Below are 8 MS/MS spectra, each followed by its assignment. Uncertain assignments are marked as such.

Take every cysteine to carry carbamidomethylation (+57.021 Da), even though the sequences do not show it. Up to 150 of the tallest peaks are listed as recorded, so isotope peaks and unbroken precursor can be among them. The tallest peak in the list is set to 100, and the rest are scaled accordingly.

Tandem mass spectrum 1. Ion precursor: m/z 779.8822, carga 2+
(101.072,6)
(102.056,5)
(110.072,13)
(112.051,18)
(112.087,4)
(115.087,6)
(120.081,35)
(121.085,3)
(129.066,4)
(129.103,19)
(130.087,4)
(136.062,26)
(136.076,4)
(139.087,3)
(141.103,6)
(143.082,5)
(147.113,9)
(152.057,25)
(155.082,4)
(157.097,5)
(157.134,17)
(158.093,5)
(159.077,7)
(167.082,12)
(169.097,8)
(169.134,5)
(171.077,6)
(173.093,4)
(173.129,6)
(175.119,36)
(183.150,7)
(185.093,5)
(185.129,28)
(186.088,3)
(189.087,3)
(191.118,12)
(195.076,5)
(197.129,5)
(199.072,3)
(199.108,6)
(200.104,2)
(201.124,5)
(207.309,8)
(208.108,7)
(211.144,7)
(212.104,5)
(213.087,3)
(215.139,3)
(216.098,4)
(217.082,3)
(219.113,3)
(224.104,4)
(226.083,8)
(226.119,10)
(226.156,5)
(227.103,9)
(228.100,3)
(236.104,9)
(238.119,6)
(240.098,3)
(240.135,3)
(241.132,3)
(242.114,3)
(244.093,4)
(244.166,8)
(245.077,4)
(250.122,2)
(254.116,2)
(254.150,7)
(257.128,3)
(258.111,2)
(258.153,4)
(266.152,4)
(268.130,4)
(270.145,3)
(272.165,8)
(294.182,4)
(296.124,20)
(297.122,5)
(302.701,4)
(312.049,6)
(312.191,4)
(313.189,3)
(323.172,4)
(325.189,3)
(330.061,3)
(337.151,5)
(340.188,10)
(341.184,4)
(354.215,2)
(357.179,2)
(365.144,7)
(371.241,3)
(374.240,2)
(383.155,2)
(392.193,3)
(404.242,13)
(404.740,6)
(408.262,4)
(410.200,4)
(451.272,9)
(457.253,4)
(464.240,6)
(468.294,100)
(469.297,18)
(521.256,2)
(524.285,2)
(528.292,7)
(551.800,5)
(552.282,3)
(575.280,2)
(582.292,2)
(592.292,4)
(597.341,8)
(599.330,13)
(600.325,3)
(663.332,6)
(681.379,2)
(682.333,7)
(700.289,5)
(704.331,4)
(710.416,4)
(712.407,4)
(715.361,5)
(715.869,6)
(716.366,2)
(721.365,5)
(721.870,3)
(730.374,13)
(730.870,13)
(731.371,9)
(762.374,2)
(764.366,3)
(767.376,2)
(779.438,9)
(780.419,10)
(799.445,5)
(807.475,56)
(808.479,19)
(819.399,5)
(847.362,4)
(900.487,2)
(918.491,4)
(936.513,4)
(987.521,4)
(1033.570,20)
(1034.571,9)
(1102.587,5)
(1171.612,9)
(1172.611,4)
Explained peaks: y1 +R 175.119 | y3 +PV 371.241 | y4 +P 468.294 | y5 +E 597.341 | y6 +L 710.416 | y7 +P 807.475 | y7(2+) 404.242 | y8 +E 936.513 | y9 +P 1033.570 | b2 +LA 185.129 | b3 +S 272.165 | y1-17 158.093 | y3-17 354.215 | y4-17 451.272 | y10-98 1102.587 | y10-98(2+) 551.800 | b3-18 254.150 | b4-18 341.184 | a2 157.134 | a3 244.166 | int(PPV) 294.182 | int(EPL) 340.188 | int(PEPLEP) 663.332 | E immonium 102.056 | R-17 immonium 112.087 | y7(2+) iso1 404.740 | y4 iso1 469.297 | y7 iso1 808.479 | y9 iso1 1034.571
ID: LASSS[+79.9663]PEPLEPPVR 0.98

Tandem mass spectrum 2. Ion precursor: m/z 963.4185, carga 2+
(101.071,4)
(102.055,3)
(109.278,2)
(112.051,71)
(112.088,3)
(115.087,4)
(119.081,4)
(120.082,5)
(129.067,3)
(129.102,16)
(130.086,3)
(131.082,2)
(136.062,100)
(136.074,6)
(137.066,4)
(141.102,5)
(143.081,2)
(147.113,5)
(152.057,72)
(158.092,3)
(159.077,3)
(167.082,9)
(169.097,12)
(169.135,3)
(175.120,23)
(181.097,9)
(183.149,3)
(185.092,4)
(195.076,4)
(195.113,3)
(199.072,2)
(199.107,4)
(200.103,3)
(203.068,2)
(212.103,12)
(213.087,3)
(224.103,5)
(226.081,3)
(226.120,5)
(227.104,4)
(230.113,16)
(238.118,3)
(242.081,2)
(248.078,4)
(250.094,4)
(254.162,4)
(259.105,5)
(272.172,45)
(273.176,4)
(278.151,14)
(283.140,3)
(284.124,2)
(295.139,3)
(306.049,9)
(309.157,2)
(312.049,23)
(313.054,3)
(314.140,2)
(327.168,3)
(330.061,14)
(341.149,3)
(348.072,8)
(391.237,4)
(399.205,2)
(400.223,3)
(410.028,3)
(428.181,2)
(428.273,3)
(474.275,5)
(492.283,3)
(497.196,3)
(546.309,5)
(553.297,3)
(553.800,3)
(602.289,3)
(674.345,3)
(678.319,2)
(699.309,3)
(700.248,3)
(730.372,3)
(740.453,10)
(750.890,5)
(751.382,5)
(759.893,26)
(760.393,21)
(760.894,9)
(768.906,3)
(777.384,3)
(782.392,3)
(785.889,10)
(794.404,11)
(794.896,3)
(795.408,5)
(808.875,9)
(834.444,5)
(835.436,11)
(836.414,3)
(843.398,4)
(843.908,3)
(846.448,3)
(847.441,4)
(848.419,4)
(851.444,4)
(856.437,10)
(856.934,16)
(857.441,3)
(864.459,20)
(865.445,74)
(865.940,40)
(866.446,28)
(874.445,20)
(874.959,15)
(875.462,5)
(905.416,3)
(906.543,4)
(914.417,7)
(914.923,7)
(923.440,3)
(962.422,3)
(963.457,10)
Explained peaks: y1 +R 175.120 | y2 +P 272.172 | y3 +R 428.273 | y6 +PSK 740.453 | y15(2+) 808.875 | b2 +AA 143.081 | y1-17 158.092 | y2-18 254.162 | y10-98(2+) 546.309 | y15-98(2+) 759.893 | y16-98(2+) 843.398 | b3-98 212.103 | b4-98 309.157 | a2 115.087 | precursor-98(2+) 914.417 | R-17 immonium 112.088 | y2 iso1 273.176 | y15-98(2+) iso1 760.393 | y15-98(2+) iso2 760.894 | precursor-98(2+) iso1 914.923
ID: AAS[+79.9663]PGSADNAPS[+79.9663]PSKRPR 0.85 / AAS[+79.9663]PGSADNAPSPS[+79.9663]KRPR 0.05
Same sequence; the site is what is uncertain.

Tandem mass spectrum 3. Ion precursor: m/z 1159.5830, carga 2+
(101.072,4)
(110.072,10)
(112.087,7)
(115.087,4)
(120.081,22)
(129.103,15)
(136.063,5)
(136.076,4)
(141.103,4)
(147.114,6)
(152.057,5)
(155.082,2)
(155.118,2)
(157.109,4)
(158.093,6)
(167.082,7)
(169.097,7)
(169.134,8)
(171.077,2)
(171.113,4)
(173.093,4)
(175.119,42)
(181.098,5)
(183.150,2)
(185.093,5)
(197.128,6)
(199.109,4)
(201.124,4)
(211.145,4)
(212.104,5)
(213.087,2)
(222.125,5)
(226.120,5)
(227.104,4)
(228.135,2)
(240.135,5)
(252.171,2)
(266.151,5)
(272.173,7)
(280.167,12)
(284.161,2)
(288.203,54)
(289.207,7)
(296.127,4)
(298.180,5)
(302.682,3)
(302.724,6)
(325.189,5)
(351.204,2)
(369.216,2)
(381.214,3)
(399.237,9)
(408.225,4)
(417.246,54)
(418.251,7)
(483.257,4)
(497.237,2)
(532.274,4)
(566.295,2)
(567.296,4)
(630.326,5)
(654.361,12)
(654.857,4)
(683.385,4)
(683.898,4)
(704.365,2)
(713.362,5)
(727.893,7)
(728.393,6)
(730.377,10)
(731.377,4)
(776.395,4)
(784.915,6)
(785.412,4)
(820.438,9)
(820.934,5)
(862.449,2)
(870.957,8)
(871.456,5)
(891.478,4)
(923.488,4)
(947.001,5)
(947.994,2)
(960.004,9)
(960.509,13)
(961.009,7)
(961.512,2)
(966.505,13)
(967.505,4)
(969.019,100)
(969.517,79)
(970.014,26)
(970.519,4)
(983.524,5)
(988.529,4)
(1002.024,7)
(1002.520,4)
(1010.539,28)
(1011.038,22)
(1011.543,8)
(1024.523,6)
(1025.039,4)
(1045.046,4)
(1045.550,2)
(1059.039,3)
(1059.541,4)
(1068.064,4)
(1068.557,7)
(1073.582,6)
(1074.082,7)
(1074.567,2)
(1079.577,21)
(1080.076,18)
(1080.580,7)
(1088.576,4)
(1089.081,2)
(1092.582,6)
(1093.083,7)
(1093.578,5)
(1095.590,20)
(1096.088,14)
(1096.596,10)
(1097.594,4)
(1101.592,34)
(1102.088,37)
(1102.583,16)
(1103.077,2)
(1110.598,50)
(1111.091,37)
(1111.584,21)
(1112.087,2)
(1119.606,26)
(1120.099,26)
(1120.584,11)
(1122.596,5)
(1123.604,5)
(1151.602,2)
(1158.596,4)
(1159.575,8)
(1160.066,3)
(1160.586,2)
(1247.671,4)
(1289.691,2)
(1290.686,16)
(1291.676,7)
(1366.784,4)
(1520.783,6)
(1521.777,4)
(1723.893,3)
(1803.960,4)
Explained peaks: y1 +R 175.119 | y2 +L 288.203 | y3 +E 417.246 | y4 +D 532.274 | y6 +PT 730.377 | y8 +PR 983.524 | y11(2+) +PNI 654.361 | y12(2+) +F 727.893 | y13(2+) +N 784.915 | y14(2+) +A 820.438 | y15(2+) +T 870.957 | y17(2+) +PV 969.019 | b2 +LS 201.124 | y1-18 157.109 | y1-17 158.093 | y3-18 399.237 | y8-17 966.505 | y9-17 1079.577 | y11-18 1289.691 | y11-17 1290.686 | y13-17(2+) 776.395 | y15-17 1723.893 | y15-17(2+) 862.449 | y17-18(2+) 960.004 | y17-17(2+) 960.509 | b3-98 284.161 | b4-98 381.214 | b10-98 1010.539 | b17-98 1803.960 | precursor-98(2+) 1110.598 | int(TA-18) 155.082 | int(PV-28) 169.134 | int(PT-28) 171.113 | int(TA) 173.093 | int(PT-18) 181.098 | int(IP-28) 183.150 | int(PV) 197.128 | int(PT) 199.109 | int(IP) 211.145 | int(PN) 212.104 | int(NI) 228.135 | int(PNI) 325.189 | int(PVTA) 369.216 | int(PVTAN) 483.257 | int(PVTANF) 630.326 | R-17 immonium 112.087 | F immonium 120.081 | y2 iso1 289.207 | y3 iso1 418.251 | y11(2+) iso1 654.857 | y12(2+) iso1 728.393 | y6 iso1 731.377 | y13(2+) iso1 785.412 | y14(2+) iso1 820.934 | y15(2+) iso1 871.456 | y17-17(2+) iso1 961.009 | y17-17(2+) iso2 961.512 | y8-17 iso1 967.505 | y17(2+) iso1 969.517 | y17(2+) iso2 970.014 | y17(2+) iso3 970.519 | b10-98 iso1 1011.543 | y9-17 iso1 1080.580 | precursor-98(2+) iso1 1111.091 | precursor-98(2+) iso2 1111.584 | precursor-98(2+) iso3 1112.087
ID: LST[+79.9663]PVTANFPNIPRPTDELR 0.98

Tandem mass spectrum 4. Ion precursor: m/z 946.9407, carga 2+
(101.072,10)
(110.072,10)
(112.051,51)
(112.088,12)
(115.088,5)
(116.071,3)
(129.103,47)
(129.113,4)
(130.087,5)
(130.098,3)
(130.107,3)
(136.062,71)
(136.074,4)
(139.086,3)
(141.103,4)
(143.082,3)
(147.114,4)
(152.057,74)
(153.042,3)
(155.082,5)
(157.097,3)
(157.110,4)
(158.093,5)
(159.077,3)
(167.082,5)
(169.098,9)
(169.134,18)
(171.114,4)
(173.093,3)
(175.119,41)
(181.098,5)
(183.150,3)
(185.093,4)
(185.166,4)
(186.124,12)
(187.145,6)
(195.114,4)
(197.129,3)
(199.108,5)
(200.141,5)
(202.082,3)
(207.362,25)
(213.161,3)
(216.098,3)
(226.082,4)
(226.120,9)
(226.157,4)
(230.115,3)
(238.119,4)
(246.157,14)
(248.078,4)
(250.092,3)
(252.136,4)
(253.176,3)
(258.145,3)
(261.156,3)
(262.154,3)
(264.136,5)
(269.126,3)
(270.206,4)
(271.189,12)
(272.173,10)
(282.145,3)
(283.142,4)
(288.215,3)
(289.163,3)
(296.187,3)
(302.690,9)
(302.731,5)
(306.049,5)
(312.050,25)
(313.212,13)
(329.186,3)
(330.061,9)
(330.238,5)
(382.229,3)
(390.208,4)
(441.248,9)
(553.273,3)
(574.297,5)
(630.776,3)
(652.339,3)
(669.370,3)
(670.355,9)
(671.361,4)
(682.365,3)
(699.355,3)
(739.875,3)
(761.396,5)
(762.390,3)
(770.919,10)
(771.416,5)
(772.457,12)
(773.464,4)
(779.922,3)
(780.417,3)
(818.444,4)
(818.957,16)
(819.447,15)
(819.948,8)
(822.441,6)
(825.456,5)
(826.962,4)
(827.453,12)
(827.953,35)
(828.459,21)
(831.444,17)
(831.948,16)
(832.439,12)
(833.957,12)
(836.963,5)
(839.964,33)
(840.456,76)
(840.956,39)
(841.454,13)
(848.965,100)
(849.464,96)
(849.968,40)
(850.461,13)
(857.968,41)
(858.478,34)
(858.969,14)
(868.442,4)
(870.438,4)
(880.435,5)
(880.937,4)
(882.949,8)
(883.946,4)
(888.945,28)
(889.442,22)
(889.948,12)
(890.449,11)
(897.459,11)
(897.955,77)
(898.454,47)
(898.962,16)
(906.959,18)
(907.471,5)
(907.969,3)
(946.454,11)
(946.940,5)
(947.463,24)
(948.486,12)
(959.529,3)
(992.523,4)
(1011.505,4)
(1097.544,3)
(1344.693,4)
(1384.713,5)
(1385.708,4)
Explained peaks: y1 +R 175.119 | y2 +A 246.157 | y4 +GS 390.208 | y8 761.396 | y10 +VV 959.529 | b2 +RR 313.212 | y1-18 157.110 | y1-17 158.093 | b2-17 296.187 | b3-98 382.229 | b6-98 669.370 | a1 129.113 | precursor-98(2+) 897.955 | precursor(2+) 946.940 | R-17 immonium 112.088 | precursor-98(2+) iso1 898.454 | precursor-98(2+) iso2 898.962
ID: RRS[+79.9663]VTSS[+79.9663]VVGLSNGSAR 0.30 / RRS[+79.9663]VTS[+79.9663]SVVGLSNGSAR 0.20 / RRSVTS[+79.9663]S[+79.9663]VVGLSNGSAR 0.10 / RRSVT[+79.9663]SS[+79.9663]VVGLSNGSAR 0.05
Same sequence; the site is what is uncertain.

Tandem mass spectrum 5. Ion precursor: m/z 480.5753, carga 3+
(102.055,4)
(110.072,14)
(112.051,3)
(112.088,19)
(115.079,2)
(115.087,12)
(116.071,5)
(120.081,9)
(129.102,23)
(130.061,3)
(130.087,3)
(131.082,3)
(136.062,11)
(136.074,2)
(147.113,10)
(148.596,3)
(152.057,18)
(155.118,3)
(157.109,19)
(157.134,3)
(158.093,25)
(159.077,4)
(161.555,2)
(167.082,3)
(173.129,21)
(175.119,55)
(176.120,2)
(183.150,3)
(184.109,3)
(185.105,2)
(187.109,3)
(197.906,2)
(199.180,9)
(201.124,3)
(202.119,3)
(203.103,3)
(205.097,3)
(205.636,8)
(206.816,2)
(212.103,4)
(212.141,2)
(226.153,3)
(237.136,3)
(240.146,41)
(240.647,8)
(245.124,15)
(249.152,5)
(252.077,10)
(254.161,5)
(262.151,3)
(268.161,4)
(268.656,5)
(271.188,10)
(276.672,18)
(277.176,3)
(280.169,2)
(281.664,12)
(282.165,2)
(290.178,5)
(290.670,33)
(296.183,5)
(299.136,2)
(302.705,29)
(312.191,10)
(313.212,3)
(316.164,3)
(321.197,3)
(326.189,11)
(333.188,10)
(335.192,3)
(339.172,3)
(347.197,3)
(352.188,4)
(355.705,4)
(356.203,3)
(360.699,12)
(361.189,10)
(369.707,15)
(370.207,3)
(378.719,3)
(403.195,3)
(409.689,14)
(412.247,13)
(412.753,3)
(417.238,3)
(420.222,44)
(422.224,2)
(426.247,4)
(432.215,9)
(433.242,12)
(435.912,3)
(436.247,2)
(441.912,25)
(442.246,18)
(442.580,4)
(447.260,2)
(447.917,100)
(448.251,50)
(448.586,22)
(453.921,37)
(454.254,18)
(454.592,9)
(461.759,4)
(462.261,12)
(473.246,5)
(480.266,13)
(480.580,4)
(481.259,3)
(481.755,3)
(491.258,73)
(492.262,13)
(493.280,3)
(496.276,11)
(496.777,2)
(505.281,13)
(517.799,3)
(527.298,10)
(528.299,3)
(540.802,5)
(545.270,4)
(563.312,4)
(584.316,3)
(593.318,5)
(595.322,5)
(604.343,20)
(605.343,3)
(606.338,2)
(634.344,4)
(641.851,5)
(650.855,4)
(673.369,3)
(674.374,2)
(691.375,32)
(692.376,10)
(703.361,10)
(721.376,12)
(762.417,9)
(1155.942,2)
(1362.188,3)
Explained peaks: y1 +R 175.119 | y2 +S 262.151 | y3 +A 333.188 | y4 +S 420.222 | y5 +A 491.258 | y6 +I 604.343 | y7 +S 691.375 | y8 +A 762.417 | b2 +RR 313.212 | b2(2+) 157.109 | b3(2+) +P 205.636 | y1-17 158.093 | y2-17 245.124 | y3-17 316.164 | y4-17 403.195 | y5-18 473.246 | y7-18 673.369 | y12-98(2+) 593.318 | b2-17 296.183 | b2-17(2+) 148.596 | b4-98(2+) 240.146 | b5-98(2+) 290.670 | b6-98(2+) 326.189 | b7-98(2+) 369.707 | b7-18(2+) 409.689 | b8-98(2+) 426.247 | b9-98(2+) 461.759 | b10-98(2+) 505.281 | b10-18(2+) 545.270 | b11-98(2+) 540.802 | b12-98(2+) 584.316 | precursor-98(3+) 447.917 | precursor(3+) 480.580 | int(AS-28) 131.082 | int(AS) 159.077 | int(SI-28) 173.129 | int(SI) 201.124 | int(RP) 254.161 | R-17 immonium 112.088 | y1 iso1 176.120 | b4-98(2+) iso1 240.647 | b7-98(2+) iso1 370.207 | precursor-98(3+) iso1 448.251 | precursor-98(3+) iso2 448.586 | y5 iso1 492.262 | y6 iso1 605.343 | y7-18 iso1 674.374 | y7 iso1 692.376
ID: RRPS[+79.9663]TASIASASR 0.70 / RRPST[+79.9663]ASIASASR 0.30
Same sequence; the site is what is uncertain.

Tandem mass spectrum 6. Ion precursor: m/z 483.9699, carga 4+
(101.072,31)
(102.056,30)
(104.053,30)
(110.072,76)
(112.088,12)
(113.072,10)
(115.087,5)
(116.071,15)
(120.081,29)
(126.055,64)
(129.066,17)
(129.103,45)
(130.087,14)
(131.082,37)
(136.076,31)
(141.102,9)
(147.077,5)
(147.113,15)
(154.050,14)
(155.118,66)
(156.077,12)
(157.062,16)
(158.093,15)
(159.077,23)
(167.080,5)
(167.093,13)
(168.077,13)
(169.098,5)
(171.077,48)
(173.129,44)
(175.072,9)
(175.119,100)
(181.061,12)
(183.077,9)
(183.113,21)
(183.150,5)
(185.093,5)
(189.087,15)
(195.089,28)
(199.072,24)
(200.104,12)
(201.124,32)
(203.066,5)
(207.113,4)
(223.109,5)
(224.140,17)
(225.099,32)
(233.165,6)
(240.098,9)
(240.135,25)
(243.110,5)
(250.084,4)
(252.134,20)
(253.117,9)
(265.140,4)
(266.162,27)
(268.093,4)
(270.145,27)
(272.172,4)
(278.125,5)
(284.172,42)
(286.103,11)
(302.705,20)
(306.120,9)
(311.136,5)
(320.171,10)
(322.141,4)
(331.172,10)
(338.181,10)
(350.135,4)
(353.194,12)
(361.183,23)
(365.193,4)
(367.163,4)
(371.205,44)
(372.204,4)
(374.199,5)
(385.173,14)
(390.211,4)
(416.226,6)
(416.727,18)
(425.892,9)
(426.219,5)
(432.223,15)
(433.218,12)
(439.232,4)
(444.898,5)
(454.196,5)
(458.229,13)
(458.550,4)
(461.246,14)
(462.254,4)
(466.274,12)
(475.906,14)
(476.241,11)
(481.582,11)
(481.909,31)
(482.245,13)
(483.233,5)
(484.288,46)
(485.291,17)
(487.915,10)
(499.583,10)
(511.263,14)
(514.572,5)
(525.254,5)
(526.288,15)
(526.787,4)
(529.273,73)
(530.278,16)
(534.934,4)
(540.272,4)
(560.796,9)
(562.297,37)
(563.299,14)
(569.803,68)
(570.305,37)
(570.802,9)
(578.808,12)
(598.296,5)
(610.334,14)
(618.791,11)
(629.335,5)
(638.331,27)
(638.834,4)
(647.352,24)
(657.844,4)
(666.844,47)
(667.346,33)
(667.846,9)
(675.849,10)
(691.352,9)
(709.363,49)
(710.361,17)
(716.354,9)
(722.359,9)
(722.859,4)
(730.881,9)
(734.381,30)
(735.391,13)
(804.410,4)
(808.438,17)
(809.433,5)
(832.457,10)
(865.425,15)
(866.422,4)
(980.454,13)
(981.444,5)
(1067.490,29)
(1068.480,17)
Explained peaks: y1 +R 175.119 | y3 +AD 361.183 | y4 +A 432.223 | y5 +P 529.273 | y5(2+) 265.140 | y11(2+) 618.791 | y12(3+) +H 458.550 | y1-17 158.093 | y5-18 511.263 | y6-98 598.296 | y8-98 808.438 | y10-98(2+) 526.288 | y11-98(2+) 569.803 | y12-98(2+) 638.331 | y13-98(2+) 666.844 | b2-18 199.072 | b3-18 286.103 | a1 102.056 | a2 189.087 | int(PAA) 240.135 | int(SSR) 331.172 | Q immonium 101.072 | H immonium 110.072 | R-17 immonium 112.088 | y10-98(2+) iso1 526.787 | y5 iso1 530.278 | y11-98(2+) iso1 570.305 | y11-98(2+) iso2 570.802 | y12-98(2+) iso1 638.834 | y13-98(2+) iso1 667.346 | y13-98(2+) iso2 667.846
ID: ESSAQGHSSRPIS[+79.9663]PAADR 0.95

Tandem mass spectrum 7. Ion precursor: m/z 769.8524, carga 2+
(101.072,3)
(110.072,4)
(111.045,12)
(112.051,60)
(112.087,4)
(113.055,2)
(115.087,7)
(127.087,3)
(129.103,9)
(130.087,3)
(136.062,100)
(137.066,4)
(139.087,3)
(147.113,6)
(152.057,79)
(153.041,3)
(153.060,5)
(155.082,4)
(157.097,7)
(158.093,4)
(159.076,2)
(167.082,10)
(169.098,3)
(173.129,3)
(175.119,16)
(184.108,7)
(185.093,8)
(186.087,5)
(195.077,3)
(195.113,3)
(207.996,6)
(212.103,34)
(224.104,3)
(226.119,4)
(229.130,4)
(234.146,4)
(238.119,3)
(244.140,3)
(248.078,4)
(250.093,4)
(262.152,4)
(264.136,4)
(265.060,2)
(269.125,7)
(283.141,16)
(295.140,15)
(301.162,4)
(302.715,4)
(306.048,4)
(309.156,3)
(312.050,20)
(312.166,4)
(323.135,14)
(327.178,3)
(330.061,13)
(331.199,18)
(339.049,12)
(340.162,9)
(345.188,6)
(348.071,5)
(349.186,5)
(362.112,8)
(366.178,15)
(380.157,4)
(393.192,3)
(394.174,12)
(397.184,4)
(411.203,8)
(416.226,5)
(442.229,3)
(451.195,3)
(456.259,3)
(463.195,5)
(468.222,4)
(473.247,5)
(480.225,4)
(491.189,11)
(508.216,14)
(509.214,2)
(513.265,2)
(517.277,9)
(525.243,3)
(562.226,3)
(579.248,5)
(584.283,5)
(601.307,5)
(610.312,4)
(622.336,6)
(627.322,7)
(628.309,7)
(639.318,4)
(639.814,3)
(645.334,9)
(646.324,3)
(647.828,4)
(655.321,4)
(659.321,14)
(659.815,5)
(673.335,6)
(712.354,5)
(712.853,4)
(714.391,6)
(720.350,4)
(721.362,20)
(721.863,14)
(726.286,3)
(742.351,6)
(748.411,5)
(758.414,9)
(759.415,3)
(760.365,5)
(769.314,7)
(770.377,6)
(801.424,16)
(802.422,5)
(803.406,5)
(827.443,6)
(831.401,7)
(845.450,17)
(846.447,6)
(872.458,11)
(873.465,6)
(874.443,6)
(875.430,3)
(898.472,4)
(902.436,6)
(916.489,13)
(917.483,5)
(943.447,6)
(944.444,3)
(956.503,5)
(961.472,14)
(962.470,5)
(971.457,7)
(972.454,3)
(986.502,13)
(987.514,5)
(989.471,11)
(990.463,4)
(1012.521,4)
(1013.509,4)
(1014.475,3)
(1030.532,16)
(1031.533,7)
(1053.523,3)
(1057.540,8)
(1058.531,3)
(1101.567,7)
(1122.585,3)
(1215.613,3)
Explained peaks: y1 +R 175.119 | y2 +S 262.152 | y9 1014.475 | b3 +AGP 226.119 | b4 +N 340.162 | b5 +A 411.203 | b6 +N 525.243 | y1-17 158.093 | y2-18 244.140 | y3-98 345.188 | y4-98 416.226 | y5-98 517.277 | y6-98 645.334 | y6-17 726.286 | y7-98 758.414 | y8-98 845.450 | y9-98 916.489 | y10-98 1030.532 | y11-98 1101.567 | y12-98 1215.613 | b4-17 323.135 | b5-18 393.192 | b5-17 394.174 | b6-17 508.216 | b7-17 579.248 | a2 101.072 | a4 312.166 | R-17 immonium 112.087 | y7-98 iso1 759.415 | y8-98 iso1 846.447 | y10-98 iso1 1031.533
ID: AGPNANASIQTAT[+79.9663]SR 0.70 / AGPNANASIQTATS[+79.9663]R 0.25
Same sequence; the site is what is uncertain.

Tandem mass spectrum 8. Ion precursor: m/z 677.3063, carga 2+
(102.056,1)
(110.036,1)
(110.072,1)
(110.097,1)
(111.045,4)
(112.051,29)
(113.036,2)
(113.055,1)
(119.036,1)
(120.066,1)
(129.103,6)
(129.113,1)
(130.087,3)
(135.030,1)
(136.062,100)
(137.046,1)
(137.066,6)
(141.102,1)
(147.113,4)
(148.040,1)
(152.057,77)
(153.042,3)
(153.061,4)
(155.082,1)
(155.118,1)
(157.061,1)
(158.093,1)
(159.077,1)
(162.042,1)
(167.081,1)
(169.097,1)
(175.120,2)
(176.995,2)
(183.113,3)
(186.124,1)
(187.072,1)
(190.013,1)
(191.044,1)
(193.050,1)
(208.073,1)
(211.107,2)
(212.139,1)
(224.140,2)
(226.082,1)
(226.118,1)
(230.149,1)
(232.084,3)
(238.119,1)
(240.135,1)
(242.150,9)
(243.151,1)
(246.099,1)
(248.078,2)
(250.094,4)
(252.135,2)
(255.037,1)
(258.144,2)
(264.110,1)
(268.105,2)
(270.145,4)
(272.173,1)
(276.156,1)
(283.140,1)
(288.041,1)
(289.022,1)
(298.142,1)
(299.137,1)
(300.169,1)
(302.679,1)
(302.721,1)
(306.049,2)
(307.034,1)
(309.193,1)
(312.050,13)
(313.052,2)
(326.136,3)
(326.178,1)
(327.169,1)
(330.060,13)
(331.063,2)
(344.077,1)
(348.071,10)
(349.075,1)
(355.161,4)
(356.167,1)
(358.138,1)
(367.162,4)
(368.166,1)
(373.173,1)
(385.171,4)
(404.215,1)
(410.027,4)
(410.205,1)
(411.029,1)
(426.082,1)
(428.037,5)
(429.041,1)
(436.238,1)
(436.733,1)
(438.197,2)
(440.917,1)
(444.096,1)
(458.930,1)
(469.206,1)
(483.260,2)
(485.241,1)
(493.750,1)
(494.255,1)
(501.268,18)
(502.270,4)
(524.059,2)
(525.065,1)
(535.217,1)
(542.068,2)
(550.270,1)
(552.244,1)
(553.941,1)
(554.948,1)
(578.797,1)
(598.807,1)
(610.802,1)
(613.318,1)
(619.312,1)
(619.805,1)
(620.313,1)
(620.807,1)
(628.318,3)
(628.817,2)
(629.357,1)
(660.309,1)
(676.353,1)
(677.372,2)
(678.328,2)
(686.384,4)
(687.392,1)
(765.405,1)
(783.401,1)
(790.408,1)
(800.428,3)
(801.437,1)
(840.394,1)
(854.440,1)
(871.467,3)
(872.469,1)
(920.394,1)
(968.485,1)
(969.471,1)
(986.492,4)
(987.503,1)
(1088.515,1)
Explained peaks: y1 +K 147.113 | y2 +E 276.156 | y4 +GA 404.215 | y5 +P 501.268 | y6 +K 629.357 | y7 +G 686.384 | y8 +N 800.428 | y9 +A 871.467 | y9(2+) 436.238 | y10 +D 986.492 | y10(2+) 493.750 | b2 +S[+79.9663]S 255.037 | y1-18 129.103 | y1-17 130.087 | y2-18 258.144 | y5-18 483.260 | y8-17 783.401 | y9-17 854.440 | y10-18 968.485 | y10-17 969.471 | y10-17(2+) 485.241 | b2-98 157.061 | b3-98 270.145 | b4-98 385.171 | precursor-98(2+) 628.318 | E immonium 102.056 | y10(2+) iso1 494.255 | y5 iso1 502.270 | precursor-98(2+) iso1 628.817 | y7 iso1 687.392 | y8 iso1 801.437 | y9 iso1 872.469 | y10 iso1 987.503
ID: S[+79.9663]SLDANGKPGAEK 0.80 / SS[+79.9663]LDANGKPGAEK 0.20
Same sequence; the site is what is uncertain.

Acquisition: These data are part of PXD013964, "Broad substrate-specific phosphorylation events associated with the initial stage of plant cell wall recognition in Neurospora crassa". Sampled organism(s): Neurospora crassa. Digestion was done with trypsin. Acquisition instrument: Q Exactive.